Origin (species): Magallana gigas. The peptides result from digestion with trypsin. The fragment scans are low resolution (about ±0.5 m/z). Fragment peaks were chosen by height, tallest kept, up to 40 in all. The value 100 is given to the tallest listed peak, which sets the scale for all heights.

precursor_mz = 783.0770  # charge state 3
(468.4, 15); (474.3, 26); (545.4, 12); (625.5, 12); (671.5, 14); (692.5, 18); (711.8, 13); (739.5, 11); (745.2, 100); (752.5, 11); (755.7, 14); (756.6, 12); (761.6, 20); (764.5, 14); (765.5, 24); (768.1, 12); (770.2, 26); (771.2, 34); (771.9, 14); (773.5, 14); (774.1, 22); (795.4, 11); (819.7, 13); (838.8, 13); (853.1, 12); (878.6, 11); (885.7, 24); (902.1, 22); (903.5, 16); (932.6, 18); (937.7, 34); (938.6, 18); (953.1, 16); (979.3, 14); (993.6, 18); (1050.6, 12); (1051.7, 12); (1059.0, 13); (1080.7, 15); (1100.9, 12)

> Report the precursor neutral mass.
From (m/z − 1.00728) × 3 we get 2346.209 Da.

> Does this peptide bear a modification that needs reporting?
Yes, this peptide has oxidation on M17.

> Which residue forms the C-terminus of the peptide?
That is lysine (K).

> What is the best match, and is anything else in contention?
MVLVDLPGIISTETSVM[+15.9949]APETK (99%)

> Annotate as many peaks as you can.
474.3 -> y4 | 545.4 -> y5 | 692.5 -> y6 | 878.6 -> y8 | 953.1 -> y18++ | 671.5 -> b6 | 902.1 -> b17++ | 937.7 -> b18++ | 773.5 -> y7-H2O

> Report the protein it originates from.
Dynamin-like GTPase OPA1, mitochondrial (CGI_10012557, K1QAA1), residues 426 to 447 (other genes whose proteins hold it: 2).

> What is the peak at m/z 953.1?
m/z 953.1 is identified as y18++, representing the last 18 residues (DLPGIISTETSVMAPETK), charge 2+.

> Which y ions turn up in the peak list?
y4, y5, y6, y8 and y18.